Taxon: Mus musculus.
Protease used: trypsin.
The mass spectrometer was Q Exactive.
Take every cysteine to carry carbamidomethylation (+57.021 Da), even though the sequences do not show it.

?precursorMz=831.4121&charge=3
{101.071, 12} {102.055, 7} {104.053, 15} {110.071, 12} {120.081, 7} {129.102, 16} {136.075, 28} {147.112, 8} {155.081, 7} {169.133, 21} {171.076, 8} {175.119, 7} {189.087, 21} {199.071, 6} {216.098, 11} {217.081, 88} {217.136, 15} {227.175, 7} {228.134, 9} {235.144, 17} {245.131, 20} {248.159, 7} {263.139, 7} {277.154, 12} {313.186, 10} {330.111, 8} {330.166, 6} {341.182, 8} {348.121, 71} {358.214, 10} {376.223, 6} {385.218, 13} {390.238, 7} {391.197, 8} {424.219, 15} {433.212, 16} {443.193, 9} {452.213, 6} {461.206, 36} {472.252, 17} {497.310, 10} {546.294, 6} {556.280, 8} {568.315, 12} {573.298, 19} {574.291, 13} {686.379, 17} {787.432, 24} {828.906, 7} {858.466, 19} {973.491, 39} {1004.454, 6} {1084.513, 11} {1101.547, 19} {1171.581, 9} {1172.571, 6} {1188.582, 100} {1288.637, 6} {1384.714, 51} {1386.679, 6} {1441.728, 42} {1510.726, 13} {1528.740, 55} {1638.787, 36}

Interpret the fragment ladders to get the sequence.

Precursor m/z 831.4121 at 3+ works out to 2491.214 Da neutral mass.

y ions: C-terminus first, starting mass water plus a proton (19.018):
y1 147.112: +128.094 = K
y2 248.159: +101.047 = T
y3 385.218: +137.059 = H
y4 472.252: +87.034 = S
y5 573.298: +101.046 = T
y6 686.379: +113.081 = L/I
y7 787.432: +101.053 = T
y8 858.466: +71.034 = A
y9 973.491: +115.025 = D
y10 1101.547: +128.056 = Q
y11 1188.582: +87.035 = S
y13 1384.714: +196.132 = possibly P + V
y14 1441.728: +57.014 = G
The whole peptide (MH+) lies 1050.49 above the last y ion, matching a gap (residues unknown)

b series (read from the N-terminus; start 1.007, a proton):
b2 217.081: +216.074 = possibly D + T, or E + S
b3 348.121: +131.040 = M
b4 461.206: +113.085 = L/I
b5 574.291: +113.085 = L/I

Across the two ladders, b 574.291 to the complement of y 1441.728: 477.21 = a gap (residues unknown)

Combined: [gap 216.074]MLL[gap 477.21]G[gap 196.132]SQDATLTSHTK. These steps give only the mass of each gap. Each L may be isoleucine.

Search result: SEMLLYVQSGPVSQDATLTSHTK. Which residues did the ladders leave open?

216.074 Da is SE, whose residues add up to 216.075.
477.21 Da is YVQS, whose residues add up to 477.222.
196.132 Da is PV, whose residues add up to 196.121.
Whole peptide: calculated 2491.226 Da, measured 2491.214.

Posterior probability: 99%
Fragment assignments: 101.071 = immonium Q; 102.055 = immonium E; 104.053 = immonium M; 110.071 = immonium H; 129.102 = y1-H2O; 136.075 = immonium Y; 147.112 = y1; 155.081 = GP internal; 189.087 = a2; 199.071 = b2-H2O; 216.098 = QS internal; 217.081 = b2; 217.136 = ML-CO internal; 227.175 = LL internal; 228.134 = VQ internal; 235.144 = YV-CO internal; 245.131 = ML internal; 248.159 = y2; 263.139 = YV internal; 277.154 = LY internal; 330.111 = b3-H2O; 341.182 = SGPV internal; 348.121 = b3; 358.214 = MLL internal; 376.223 = LYV internal; 385.218 = y3; 390.238 = LLY internal; 391.197 = YVQ internal; 433.212 = a4; 443.193 = b4-H2O; 461.206 = b4; 472.252 = y4; 546.294 = a5; 556.280 = b5-H2O; 573.298 = y5; 574.291 = b5; 686.379 = y6; 787.432 = y7; 828.906 = y16++; 858.466 = y8; 973.491 = y9; 1084.513 = y10-NH3; 1101.547 = y10; 1188.582 = y11; 1384.714 = y13; 1441.728 = y14; 1510.726 = y15-H2O; 1528.740 = y15; 1638.787 = y16-H2O